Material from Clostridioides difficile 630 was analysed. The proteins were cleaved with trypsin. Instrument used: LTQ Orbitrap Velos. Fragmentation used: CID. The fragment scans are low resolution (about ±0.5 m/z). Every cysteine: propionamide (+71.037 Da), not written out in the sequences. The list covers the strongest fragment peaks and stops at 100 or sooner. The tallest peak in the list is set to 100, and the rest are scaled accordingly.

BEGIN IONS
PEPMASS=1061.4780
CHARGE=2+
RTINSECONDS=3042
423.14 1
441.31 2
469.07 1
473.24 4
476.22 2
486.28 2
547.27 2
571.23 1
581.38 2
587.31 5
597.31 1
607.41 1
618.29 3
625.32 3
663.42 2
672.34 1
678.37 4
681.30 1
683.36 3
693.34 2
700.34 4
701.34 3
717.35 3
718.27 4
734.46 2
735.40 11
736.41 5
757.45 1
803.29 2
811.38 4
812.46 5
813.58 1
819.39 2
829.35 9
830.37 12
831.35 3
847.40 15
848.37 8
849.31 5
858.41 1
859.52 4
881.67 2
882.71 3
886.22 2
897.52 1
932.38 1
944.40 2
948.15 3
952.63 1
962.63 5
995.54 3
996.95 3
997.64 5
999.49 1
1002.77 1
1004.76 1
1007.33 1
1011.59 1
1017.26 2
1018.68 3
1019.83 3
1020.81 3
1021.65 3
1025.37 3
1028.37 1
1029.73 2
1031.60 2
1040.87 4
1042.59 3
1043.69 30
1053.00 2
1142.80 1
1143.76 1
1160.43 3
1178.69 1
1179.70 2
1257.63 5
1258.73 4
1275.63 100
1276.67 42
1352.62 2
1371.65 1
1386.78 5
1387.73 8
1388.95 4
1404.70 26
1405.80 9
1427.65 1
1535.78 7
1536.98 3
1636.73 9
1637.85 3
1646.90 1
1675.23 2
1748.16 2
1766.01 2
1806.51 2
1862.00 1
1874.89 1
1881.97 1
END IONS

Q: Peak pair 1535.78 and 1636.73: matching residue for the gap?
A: A residue mass of 101.05, that of threonine (T), matches the observed gap of 100.95.

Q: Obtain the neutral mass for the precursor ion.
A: It is 2120.941 Da, since (m/z − 1.00728) × 2 gives that value.

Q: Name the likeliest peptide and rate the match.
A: LNEETMEPDTNLGSDDLTK
Confidence: 0.99

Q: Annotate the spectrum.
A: 587.31 (b5), 678.37 (y6), 700.34 (b6-H2O), 717.35 (y7-H2O), 735.40 (y7), 736.41 (y7+i), 819.39 (a7), 829.35 (b7-H2O), 830.37 (b7-NH3), 831.35 (b7-NH3+i), 847.40 (b7), 944.40 (b8), 948.15 (y17^2), 962.63 (y9), 1042.59 (b9-NH3), 1160.43 (b10), 1275.63 (y12), 1276.67 (y12+i), 1386.78 (y13-H2O), 1404.70 (y13), 1405.80 (y13+i), 1535.78 (y14), 1636.73 (y15), 1637.85 (y15+i)

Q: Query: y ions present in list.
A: y6, y7, y9, y12, y13, y14, y15 and y17.

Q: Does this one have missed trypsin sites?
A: Missed cleavages: none.